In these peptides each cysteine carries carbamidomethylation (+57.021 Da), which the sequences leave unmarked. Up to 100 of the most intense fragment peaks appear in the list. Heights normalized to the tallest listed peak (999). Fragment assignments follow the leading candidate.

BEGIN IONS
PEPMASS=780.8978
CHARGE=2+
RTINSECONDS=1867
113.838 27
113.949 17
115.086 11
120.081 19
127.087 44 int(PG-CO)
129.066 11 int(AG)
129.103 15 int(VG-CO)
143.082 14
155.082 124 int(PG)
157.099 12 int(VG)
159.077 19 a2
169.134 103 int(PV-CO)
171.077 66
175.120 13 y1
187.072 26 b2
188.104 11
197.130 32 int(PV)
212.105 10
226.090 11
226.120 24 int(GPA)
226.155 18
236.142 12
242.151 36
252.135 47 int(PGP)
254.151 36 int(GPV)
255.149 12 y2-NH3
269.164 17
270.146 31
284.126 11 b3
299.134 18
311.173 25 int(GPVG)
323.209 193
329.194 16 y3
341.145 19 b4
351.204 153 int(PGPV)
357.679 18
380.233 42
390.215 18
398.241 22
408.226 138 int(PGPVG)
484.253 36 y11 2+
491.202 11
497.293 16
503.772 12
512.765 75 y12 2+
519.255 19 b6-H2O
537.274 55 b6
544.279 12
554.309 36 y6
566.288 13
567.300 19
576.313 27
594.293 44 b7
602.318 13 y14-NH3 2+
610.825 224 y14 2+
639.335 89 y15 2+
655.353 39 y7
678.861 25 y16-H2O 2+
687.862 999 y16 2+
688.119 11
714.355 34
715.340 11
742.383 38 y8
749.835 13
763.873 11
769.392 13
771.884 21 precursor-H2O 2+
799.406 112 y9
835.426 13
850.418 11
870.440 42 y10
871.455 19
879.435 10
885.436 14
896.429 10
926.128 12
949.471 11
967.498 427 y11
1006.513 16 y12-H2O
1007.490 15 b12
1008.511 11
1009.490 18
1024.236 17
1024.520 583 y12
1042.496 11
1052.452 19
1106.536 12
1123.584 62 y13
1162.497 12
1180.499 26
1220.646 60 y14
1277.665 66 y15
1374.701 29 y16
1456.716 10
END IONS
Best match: GEPGPVGPAGSTGPAGPR, 99%
PTMs: none
Monoisotopic mass: 1559.7692 Da
Protein match: Collagen alpha-2(I) chain (COL1A2, A0ABM5GML4)
Protein positions: 960-977
Organism: Pogona vitticeps
Observed mass: 1559.781 Da
Residues whose order the peaks leave open: G1-E2, G13-A15, G16-P17

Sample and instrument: The study covers Anolis carolinensis and Pogona vitticeps. The study tests whether genes linked to claws (hair keratin homologs and epidermal differentiation complex genes EDYM1 and EDCCs) are expressed as proteins in lizard claws. Claws or claw-bearing toes and skin of the green anole and bearded dragon were compared by shotgun proteomics. Sample details: material: back skin. Enzyme: trypsin. Acquired on Orbitrap Exploris 480 with HCD.